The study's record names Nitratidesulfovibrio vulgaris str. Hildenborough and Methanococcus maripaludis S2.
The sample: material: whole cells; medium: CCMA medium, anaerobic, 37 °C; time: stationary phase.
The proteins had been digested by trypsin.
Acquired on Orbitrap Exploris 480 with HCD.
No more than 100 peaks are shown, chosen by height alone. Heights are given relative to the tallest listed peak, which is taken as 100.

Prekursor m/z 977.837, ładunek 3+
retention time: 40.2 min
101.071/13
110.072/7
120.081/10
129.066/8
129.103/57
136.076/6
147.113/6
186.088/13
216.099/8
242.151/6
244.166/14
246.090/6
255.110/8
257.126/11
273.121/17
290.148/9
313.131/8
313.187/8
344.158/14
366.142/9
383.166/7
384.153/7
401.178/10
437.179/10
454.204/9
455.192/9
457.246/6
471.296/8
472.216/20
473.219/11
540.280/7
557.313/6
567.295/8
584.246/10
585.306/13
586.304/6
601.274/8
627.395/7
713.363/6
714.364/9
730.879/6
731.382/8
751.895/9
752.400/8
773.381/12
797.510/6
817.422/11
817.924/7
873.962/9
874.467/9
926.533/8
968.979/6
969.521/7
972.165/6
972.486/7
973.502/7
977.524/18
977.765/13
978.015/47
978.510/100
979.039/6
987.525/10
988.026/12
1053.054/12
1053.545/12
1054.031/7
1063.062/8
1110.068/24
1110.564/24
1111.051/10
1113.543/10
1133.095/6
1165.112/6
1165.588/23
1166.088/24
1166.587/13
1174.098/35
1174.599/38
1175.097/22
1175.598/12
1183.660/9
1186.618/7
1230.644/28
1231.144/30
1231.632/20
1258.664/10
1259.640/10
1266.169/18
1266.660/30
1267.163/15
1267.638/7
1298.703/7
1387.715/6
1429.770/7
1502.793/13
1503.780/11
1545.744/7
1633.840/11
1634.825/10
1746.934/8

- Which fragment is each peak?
  244.166  y(2)
471.296  y(5)
627.395  y(7)
926.533  y(10)
1183.660  y(12)
1298.703  y(13)
1502.793  y(15)
751.895  y(15)++
1633.840  y(16)
817.422  y(16)++
1746.934  y(17)
873.962  y(17)++
987.525  y(19)++
1053.054  y(20)++
1110.068  y(21)++
1174.098  y(22)++
1230.644  y(23)++
1266.169  y(24)++
129.066  b(2)
216.099  b(3)
273.121  b(4)
401.178  b(5)
472.216  b(6)
585.306  b(7)
713.363  b(8)
1165.588  y(22)-NH3++
255.110  b(4)-H2O
383.166  b(5)-H2O
384.153  b(5)-NH3
454.204  b(6)-H2O
455.192  b(6)-NH3
567.295  b(7)-H2O
101.071  a(2)
972.165  precursor-NH3+++
186.088  internal-GQ
242.151  internal-IQ
246.090  internal-NM
257.126  internal-GQA
313.187  internal-QAI
344.158  internal-ASGQ
473.219  internal-NMNI
120.081  imm. F
586.304  b(7) M+1
752.400  y(15)++ M+1
817.924  y(16)++ M+1
874.467  y(17)++ M+1
988.026  y(19)++ M+1
1110.564  y(21)++ M+1
1166.088  y(22)-NH3++ M+1
1166.587  y(22)-NH3++ M+2
1174.599  y(22)++ M+1
1175.097  y(22)++ M+2
1175.598  y(22)++ M+3
1231.144  y(23)++ M+1

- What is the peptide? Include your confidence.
  GASGQAIQNMNIIMGFDEKEGLGVGGLKP
ID confidence: 99%

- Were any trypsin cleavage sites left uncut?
  Missed sites: 1, after K19.

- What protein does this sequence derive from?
  N-acetyl-gamma-glutamyl-phosphate reductase (argC, Q6M102, Methanococcus maripaludis), residues 315 to 343.

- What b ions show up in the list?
  b2, b3, b4, b5, b6, b7 and b8.

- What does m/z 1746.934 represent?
  Identity of m/z 1746.934: y(17) - the last 17 residues (IMGFDEKEGLGVGGLKP), charge 1+.